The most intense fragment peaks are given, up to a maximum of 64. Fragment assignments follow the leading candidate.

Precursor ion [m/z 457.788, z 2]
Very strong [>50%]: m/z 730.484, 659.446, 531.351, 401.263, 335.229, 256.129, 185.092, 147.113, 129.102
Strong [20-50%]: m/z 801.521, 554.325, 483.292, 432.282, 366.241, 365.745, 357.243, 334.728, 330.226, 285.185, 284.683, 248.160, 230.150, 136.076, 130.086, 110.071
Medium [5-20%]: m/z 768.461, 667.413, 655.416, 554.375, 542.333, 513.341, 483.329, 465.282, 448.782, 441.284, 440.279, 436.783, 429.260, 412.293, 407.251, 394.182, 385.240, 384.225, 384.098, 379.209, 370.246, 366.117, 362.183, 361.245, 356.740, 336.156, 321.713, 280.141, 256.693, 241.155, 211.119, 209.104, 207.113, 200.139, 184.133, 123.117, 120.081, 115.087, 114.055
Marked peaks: 147.113 [y1 +K]; 248.160 [y2 +T]; 361.245 [y3 +L]; 432.282 [y4 +A]; 531.351 [y5 +V]; 659.446 [y6 +K]; 330.226 [y6++]; 730.484 [y7 +A]; 365.745 [y7++]; 801.521 [y8 +A]; 401.263 [y8++]; 114.055 [b1 +(+42.01)-A]; 185.092 [b2 +A]; 256.129 [b3 +A]; 384.225 [b4 +K]; 483.292 [b5 +V]; 554.325 [b6 +A]; 667.413 [b7 +L]; 768.461 [b8 +T]; 129.102 [y1-H2O]; 130.086 [y1-NH3]; 230.150 [y2-H2O]; 513.341 [y5-H2O]; 321.713 [y6-NH3++]; 356.740 [y7-H2O++]; 465.282 [b5-H2O]; 448.782 [p-H2O++]; 200.139 [int AK]; 370.246 [int AAKV]; 412.293 [int KVAL]
Best candidate: (+42.01)-AAAKVALTK [99%]
PTMs: acetylation on the N-terminus; Monoisotopic mass: 913.5597 Da; Explained intensity: 64%; From protein: Electrogenic aspartate/glutamate antiporter SLC25A13, mitochondrial (SLC25A13, Q9UJS0); Residues: 2-10; Protein's organism: Homo sapiens; Neutral mass: 913.561 Da; Residues the ladder does not order: none

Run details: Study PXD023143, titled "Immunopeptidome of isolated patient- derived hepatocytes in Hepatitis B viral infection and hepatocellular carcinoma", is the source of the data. The sample was obtained from Homo sapiens. Peptides analyzed as is, no protease digest. The spectra come from Orbitrap Fusion Lumos, and fragmentation was by HCD.